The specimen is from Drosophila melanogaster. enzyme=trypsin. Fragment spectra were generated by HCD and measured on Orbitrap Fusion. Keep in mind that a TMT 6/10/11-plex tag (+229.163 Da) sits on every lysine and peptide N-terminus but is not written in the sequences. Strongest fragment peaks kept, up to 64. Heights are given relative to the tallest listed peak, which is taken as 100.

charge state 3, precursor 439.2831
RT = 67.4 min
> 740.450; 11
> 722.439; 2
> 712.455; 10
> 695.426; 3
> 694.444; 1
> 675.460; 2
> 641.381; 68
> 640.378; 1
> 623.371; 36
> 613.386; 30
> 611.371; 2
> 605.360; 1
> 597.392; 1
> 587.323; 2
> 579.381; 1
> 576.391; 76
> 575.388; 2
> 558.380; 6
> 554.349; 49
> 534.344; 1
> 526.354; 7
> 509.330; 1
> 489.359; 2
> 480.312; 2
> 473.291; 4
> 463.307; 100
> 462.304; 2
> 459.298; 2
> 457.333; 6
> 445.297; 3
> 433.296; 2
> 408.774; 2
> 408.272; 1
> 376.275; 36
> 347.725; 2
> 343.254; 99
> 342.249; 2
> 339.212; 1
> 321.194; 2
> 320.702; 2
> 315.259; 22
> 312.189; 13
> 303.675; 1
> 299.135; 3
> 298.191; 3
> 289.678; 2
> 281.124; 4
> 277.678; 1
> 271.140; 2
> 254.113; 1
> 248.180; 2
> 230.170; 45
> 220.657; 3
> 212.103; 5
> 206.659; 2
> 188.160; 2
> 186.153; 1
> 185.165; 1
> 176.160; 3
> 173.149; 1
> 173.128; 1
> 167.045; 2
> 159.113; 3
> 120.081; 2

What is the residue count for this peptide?
Residue count: 8.

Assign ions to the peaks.
376.275 = y(1); 463.307 = y(2); 576.391 = y(3); 675.460 = y(4); 343.254 = b(1); 554.349 = b(3); 641.381 = b(4); 740.450 = b(5); 445.297 = y(2)-18; 558.380 = y(3)-18; 623.371 = b(4)-18; 722.439 = b(5)-18; 315.259 = a(1); 526.354 = a(3); 613.386 = a(4); 712.455 = a(5); 212.103 = PN internal; 281.124 = PNS-18 internal; 299.135 = PNS internal; 230.170 = tag ion

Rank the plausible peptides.
LPNSVLSK, 99%

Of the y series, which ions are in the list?
y1, y2, y3 and y4.